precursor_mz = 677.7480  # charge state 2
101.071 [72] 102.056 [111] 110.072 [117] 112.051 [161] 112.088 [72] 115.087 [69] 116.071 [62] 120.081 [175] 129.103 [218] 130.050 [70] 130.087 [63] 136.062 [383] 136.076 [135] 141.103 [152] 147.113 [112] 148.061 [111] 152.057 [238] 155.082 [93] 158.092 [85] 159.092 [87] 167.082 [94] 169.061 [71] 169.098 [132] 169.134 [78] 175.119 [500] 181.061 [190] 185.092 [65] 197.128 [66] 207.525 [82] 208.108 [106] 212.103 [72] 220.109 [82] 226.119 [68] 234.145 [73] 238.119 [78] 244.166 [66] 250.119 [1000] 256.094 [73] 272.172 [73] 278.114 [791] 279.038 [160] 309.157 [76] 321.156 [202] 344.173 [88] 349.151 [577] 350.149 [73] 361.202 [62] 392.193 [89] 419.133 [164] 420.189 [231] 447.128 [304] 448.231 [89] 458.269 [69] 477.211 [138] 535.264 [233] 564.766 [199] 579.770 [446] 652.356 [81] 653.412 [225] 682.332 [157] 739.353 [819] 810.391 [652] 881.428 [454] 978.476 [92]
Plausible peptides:
  [+42.0106]-S[+79.9663]S[+79.9663]PAAGFSSWR (confidence 0.99)
Calculated mass: 1353.4792 Da | Mass error: +1.7 ppm | Intensity explained: 33% | Backbone bonds with an ion: 9 of 10 | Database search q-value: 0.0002 | From protein: Sulfate transporter (NCU02632, Q7SDH8) | Neutral mass: 1353.481 Da | Order not fixed by the main ion series: S1-S2
Fragment annotation: 739.35 is y6; 810.39 is y7; 175.12 is y1; 881.43 is y8; 447.13 is b4-H3PO4; 535.26 is y4; 120.08 is imm. F; 279.04 is b2-H3PO4; 682.33 is y5; 978.48 is y9; 448.23 is y3; 344.17 is y2-NH3; 159.09 is imm. W; 158.09 is y1-NH3; 112.09 is imm. R-NH3; 361.20 is y2

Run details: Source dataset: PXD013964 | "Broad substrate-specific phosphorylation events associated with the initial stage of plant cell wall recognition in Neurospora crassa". organism=Neurospora crassa. Experimental condition: strain: FGSC 2489; genotype: wild type; medium: Vogel's salts, pre-grown on 2% sucrose; treatment: D-galacturonic acid + L-rhamnose; dose: 1 mM each; time: 2 minute; extract: IMAC phosphopeptide enrichment. Digest: trypsin. Source instrument: Q Exactive.